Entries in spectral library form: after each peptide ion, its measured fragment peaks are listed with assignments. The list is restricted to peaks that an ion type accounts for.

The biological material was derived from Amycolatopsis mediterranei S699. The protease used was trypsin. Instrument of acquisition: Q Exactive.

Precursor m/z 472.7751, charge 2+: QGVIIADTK
72.081|4813 "immonium V",74.061|772 "immonium T",84.045|1541 "immonium Q-NH3",84.081|1848 "immonium K-NH3",86.097|10000 "immonium L/I",88.040|627 "immonium D",
101.071|1154 "a1",101.107|289 "immonium K",129.102|2965 "y1-H2O",130.086|1101 "y1-NH3",147.113|2434 "y1",157.096|521 "internal GV",
157.134|488 "internal IA-CO",158.092|619 "a2",168.077|1052 "b2-H2O",169.061|408 "b2-NH3",185.128|963 "internal IA",185.164|825 "internal VI-CO",
186.087|1115 "b2",187.071|264 "internal AD",199.070|153 "internal DT-H2O",199.180|1041 "internal II-CO",213.160|452 "internal VI",217.082|169 "internal DT",
227.175|476 "internal II",230.150|1001 "y2-H2O",248.160|5666 "y2",267.144|825 "b3-H2O",268.127|632 "b3-NH3",270.182|184 "internal GVI",
285.155|1258 "b3",298.213|330 "internal IIA",363.187|975 "y3",381.214|988 "b4-NH3",401.202|174 "internal IADT",416.212|182 "y4-H2O",
434.224|3262 "y4",463.768|2002 "precursor-H2O++",493.315|582 "b5-H2O",529.296|168 "y5-H2O",547.308|3880 "y5",564.353|332 "b6-H2O",
660.388|2333 "y6",679.377|2026 "b7-H2O",759.459|646 "y7",816.483|367 "y8"
Confidence in the match: 0.99